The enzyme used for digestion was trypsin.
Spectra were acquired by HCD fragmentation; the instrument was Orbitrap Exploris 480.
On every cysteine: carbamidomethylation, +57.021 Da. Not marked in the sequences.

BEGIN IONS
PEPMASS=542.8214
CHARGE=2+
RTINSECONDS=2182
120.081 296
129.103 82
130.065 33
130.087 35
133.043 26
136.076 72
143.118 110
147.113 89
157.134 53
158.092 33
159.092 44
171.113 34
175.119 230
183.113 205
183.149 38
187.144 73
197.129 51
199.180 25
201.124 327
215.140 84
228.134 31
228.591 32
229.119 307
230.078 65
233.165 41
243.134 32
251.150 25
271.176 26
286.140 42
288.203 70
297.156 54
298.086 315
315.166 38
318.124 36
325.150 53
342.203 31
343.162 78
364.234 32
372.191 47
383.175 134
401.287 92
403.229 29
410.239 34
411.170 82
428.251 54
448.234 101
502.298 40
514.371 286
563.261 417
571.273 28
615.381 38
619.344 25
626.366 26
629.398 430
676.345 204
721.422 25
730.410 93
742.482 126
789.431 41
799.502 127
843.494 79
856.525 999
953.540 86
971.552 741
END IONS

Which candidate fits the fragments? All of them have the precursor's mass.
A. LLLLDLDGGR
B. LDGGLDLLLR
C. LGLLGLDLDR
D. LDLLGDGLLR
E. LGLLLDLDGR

The answer is B. Number of matched b and y ions: 2 for A, 13 for B, 4 for C, 7 for D and 3 for E.

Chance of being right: 0.99
Fragment ions: 175.119 -> y1+ +R | 288.203 -> y2+ +L | 401.287 -> y3+ +L | 514.371 -> y4+ +L | 629.398 -> y5+ +D | 742.482 -> y6+ +L | 799.502 -> y7+ +G | 856.525 -> y8+ +G | 971.552 -> y9+ +D | 229.119 -> b2+ +LD | 286.140 -> b3+ +G | 343.162 -> b4+ +G | 571.273 -> b6+ +LD | 158.092 -> y1-NH3+ | 271.176 -> y2-NH3+ | 953.540 -> y9-H2O+ | 325.150 -> b4-H2O+ | 201.124 -> a2+ | 315.166 -> a4+ | 143.118 -> int. GL-CO | 171.113 -> int. GL | 228.134 -> int. GGL | 230.078 -> int. DGG | 342.203 -> int. LDL